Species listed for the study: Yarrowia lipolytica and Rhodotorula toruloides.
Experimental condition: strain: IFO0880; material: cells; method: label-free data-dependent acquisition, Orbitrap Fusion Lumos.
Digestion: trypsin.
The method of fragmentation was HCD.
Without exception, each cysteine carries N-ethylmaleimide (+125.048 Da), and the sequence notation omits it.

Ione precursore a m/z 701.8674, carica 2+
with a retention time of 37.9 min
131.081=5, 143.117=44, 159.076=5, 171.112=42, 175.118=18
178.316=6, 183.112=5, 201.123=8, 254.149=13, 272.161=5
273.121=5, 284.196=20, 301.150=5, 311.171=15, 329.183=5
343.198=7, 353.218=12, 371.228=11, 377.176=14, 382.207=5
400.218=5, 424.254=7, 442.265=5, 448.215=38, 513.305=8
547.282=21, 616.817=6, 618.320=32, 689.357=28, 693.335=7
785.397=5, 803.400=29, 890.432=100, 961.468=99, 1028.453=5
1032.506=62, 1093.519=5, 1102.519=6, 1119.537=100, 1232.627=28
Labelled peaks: int(SA-CO) 131.081, a2 143.117, int(SA) 159.076, b2 171.112, y1 175.118, int(LS-H2O) 183.112, int(LS) 201.123, int(LSA-H2O) 254.149, int(LSA) 272.161, y2-NH3 273.121, b3 284.196, int(AVAS) 329.183, int(LSAA) 343.198, b4-H2O 353.218, b4 371.228, y3 377.176, b5-H2O 424.254, b5 442.265, y4 448.215, b6 513.305, y5 547.282, y13++ 616.817, y6 618.320, y7 689.357, y8 803.400, y9 890.432, y10 961.468, y11 1032.506, y12-NH3 1102.519, y12 1119.537, y13 1232.627
ID: AVLSAASNAAVASDR (99%)
Modifications: none
Chemical formula: C57H99N19O22
Precursor mass error: -0.7 ppm
Explained intensity: 93%
Bonds covered: 12 of 14
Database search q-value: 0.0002
Order taken from the database: A1-V2, S13-D14